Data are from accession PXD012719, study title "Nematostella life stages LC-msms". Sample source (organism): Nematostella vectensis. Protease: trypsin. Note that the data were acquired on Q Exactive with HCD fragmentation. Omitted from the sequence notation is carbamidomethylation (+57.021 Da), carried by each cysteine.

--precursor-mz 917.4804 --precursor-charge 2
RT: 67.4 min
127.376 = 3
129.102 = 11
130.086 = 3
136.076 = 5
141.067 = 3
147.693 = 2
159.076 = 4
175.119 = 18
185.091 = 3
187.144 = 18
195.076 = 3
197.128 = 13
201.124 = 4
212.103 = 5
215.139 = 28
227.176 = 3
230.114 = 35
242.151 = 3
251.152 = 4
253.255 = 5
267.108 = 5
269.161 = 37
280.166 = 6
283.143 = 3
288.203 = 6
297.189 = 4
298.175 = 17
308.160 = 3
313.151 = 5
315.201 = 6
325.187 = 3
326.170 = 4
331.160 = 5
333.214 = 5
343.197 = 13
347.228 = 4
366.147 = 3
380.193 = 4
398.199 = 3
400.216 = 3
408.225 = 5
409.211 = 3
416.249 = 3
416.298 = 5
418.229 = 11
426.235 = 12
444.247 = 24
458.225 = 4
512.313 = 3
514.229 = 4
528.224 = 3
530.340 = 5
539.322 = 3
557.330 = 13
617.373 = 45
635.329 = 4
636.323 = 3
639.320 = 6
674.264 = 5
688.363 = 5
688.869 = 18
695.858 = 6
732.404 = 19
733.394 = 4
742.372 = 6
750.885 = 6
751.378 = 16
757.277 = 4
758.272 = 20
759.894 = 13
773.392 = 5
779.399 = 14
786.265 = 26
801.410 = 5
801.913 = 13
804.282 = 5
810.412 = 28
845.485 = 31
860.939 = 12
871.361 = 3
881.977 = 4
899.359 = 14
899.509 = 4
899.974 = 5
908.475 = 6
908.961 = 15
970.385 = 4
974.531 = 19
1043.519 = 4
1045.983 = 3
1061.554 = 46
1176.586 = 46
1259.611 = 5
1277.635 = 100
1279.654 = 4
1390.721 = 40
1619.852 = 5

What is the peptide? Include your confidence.
LTTQLTDSELDSNKLR, 0.99

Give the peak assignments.
y1 175.12; a2 187.14; b2-H2O 197.13; internal TQ-H2O 212.10; b2 215.14; internal TQ 230.11; internal QL 242.15; y2 288.20; b3-H2O 298.18; internal TTQ-H2O 313.15; internal TQL-H2O 325.19; internal TTQ 331.16; internal TQL 343.20; a4 416.25; y3 416.30; b4-H2O 426.24; b4 444.25; internal QLTD 458.23; y4 530.34; b5-H2O 539.32; b5 557.33; y5 617.37; y11^2+ 639.32; y12^2+ 695.86; y6 732.40; y13-H2O^2+ 750.89; y13-NH3^2+ 751.38; y13^2+ 759.89; y14-H2O^2+ 801.41; y14^2+ 810.41; y7 845.49; y15^2+ 860.94; parent-H2O^2+ 908.48; parent-NH3^2+ 908.96; y8 974.53; y9 1061.55; y10 1176.59; y11-H2O 1259.61; y11 1277.64; y12 1390.72

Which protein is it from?
Uncharacterized protein (NEMVEDRAFT_v1g246748, A7SQE6), residues 183 to 198.